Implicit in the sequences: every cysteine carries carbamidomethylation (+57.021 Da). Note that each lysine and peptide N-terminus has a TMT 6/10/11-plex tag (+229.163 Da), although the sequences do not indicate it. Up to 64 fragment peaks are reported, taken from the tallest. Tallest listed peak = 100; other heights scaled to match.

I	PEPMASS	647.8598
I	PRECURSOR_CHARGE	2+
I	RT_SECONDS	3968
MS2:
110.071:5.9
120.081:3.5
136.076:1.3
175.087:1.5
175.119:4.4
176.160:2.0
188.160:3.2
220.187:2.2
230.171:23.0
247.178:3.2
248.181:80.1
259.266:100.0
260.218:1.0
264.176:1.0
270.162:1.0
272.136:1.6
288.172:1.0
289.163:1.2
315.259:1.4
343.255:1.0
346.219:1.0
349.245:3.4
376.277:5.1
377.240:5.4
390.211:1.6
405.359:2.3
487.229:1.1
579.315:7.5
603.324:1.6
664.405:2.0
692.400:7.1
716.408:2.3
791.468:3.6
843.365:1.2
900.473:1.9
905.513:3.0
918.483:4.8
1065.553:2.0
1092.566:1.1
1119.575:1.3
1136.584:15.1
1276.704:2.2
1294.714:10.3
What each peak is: 120.081 [Imm-F], 175.119 [y1], 230.171 [tag ion], 272.136 [y2-NH3], 289.163 [y2], 349.245 [a1], 377.240 [b1], 390.211 [y3], 487.229 [y4-NH3], 579.315 [b2], 603.324 [y5], 664.405 [a3], 692.400 [b3], 716.408 [y6], 791.468 [b4], 900.473 [y7-H2O], 905.513 [b5], 918.483 [y7], 1294.714 [p]
Ranking:
- FW(+15.99)LVNTNR [90%]
Chemical formula: C57[13C]4H92N15[15N]O15; Calculated monoisotopic mass: 1293.7033 Da; Error: +1.4 ppm; Explained intensity: 27%; Protein: D-alanyl-D-alanine carboxypeptidase DacF (dacF, P38422); Position in protein: 211-218; Species: Bacillus subtilis; Order not fixed by the main ion series: none

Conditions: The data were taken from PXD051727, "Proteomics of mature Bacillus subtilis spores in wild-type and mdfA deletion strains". Sample species: Bacillus subtilis PY79. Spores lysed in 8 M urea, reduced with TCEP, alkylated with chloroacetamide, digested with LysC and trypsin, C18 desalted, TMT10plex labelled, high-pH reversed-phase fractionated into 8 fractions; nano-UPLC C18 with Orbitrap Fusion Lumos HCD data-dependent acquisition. Conditions of this sample: strain: PY79; material: mature spores; extract: high pH reversed-phase peptide fraction; fraction: 8. Protein digestion was performed with trypsin.